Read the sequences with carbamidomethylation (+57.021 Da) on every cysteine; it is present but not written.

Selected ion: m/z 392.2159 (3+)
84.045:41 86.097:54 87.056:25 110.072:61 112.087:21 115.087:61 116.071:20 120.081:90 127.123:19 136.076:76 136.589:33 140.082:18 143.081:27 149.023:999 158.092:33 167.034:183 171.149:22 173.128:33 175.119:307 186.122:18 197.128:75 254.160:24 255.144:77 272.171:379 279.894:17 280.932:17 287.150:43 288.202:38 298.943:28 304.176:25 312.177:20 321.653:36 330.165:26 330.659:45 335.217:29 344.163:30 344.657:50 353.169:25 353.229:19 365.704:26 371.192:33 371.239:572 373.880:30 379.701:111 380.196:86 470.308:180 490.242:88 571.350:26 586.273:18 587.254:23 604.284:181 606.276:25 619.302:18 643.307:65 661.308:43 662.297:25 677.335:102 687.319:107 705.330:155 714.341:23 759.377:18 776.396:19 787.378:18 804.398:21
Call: FRGENTVVPR
Probability: 0.99
Alternatives: -
Chemical formula: C51H83N17O15 | Theoretical neutral mass: 1173.6255 Da | Bonds covered: 7 of 9 | Source protein: DNA-directed RNA polymerase subunit beta (rpoB, A0ABM5M3Q1) | Protein positions: 596-605 | Protein's organism: Bacillus atrophaeus | Measured neutral mass: 1173.626 Da | Order taken from the database: F1-R2, G3-E4
What each peak is:
ion	m/z
y_3	371.239
y_2	272.171
y_1	175.119
b_5	604.284
y_4	470.308
b_6	705.330
b_6-H2O	687.319
a_6	677.335
Imm-F	120.081
b_4	490.242
y_2-NH3	255.144
int. VP	197.128
b_6-NH3++	344.657
b_2-NH3	287.150
Imm-E-H2O	84.045
y_1-NH3	158.092
y_2++	136.589
b_6-H2O++	344.163
y_5	571.350
b_2	304.176
Imm-N	87.056
b_6++	353.169
y_2-H2O	254.160
b_5-NH3	587.254
b_7	804.398
Imm-R-NH3	112.087
y_3-H2O	353.229
y_3++	186.122
b_5-H2O	586.273
b_7-NH3	787.378

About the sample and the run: Sample organism: Bacillus atrophaeus ATCC 9372. The sample: strain: ATCC 9372; material: spores; extract: SDS-PAGE single band, trypsin digest. Protein digestion was performed with trypsin. The instrument used was Q Exactive HF.